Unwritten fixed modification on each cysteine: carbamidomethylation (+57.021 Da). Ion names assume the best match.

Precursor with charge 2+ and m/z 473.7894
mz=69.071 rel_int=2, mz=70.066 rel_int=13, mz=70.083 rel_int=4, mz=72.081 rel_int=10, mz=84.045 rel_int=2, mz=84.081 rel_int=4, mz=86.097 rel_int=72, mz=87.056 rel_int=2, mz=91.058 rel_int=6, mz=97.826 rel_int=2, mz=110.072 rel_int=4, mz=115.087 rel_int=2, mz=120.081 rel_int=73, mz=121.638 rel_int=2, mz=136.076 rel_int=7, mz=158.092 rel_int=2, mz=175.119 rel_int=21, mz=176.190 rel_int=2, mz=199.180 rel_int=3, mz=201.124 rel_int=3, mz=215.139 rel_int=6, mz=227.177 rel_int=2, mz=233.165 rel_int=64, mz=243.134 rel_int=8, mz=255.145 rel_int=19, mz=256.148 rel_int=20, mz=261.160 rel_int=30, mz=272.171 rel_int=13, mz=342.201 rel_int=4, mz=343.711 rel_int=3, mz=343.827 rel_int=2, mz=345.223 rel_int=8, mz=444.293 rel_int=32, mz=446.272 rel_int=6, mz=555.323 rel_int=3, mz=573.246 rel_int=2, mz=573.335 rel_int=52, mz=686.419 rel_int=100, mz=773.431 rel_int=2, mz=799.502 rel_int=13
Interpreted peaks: y1 at 175.119 | y3 at 345.223 | y4 at 444.293 | y5 at 573.335 | y6 at 686.419 | y6++ at 343.711 | y7 at 799.502 | b2 at 261.160 | y1-NH3 at 158.092 | y5-H2O at 555.323 | a2 at 233.165 | internal LI-CO at 199.180 | internal IE-CO at 215.139 | internal LI at 227.177 | internal IE at 243.134 | internal IEV at 342.201 | immonium V at 72.081 | immonium E-H2O at 84.045 | immonium L/I at 86.097 | immonium F at 120.081
Match: FLIEVVAR
Estimated probability: 0.99
Modifications: none | Mass error: -0.5 ppm | Intensity explained: 82% | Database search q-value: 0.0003 | Protein match: Fructose-1,6-bisphosphatase class 1 (fbp, Q9HU73) | Precursor neutral mass: 945.564 Da | Order not fixed by the main ion series: V6-A7

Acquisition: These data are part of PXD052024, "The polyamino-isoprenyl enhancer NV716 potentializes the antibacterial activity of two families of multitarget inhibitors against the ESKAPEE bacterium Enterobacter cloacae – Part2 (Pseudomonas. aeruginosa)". The sample was obtained from Pseudomonas aeruginosa BWHPSA046. The sample: strain: PAO1; material: total cell lysate; extract: streptavidin enrichment of desthiobiotin-clicked proteins. Proteins were cut into peptides with trypsin. Data acquired on Q Exactive Plus. Note that fragments of known charge are reported as if singly charged.